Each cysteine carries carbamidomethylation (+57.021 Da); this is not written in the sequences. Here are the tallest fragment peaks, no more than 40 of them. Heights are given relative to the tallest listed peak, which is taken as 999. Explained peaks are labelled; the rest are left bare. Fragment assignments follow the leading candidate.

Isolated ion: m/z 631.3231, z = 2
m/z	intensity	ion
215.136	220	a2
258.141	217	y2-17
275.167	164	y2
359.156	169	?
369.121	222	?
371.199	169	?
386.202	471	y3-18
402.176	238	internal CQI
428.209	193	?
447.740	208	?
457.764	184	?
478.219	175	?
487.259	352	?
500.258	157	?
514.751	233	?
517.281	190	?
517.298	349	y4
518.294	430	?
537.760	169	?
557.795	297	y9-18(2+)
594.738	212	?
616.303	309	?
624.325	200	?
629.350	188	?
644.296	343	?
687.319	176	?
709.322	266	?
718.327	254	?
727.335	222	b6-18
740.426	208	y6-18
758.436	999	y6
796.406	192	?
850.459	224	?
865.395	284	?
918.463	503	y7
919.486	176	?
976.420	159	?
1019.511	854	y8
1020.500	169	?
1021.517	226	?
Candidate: ELTCQILEQK, near certain
Modified residues: only the fixed ones; Formula: C53H92N14O19S; Calculated mass: 1260.6384 Da; Precursor mass error: -5.3 ppm; Intensity explained: 43%; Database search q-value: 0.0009; Protein: Golgin subfamily A member 4 (GOLGA4, Q13439); Species: Homo sapiens; Observed mass: 1260.632 Da; Residues the ladder does not order: E1-L2, Q5-I6, L7-E8, Q9-K10

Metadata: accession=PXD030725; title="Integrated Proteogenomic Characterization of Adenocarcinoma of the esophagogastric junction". The sample was sourced from Homo sapiens. Proteomic and phosphoproteomic profiling of esophagogastric junction adenocarcinoma tumors and paired normal adjacent tissues from patients. The design supports tumor versus normal adjacent tissue comparisons and comparison of proteomic subtypes among tumors. The sample: material: esophagogastric junction tissue. The peptides come from proteins digested with trypsin. MS instrument: autoflex.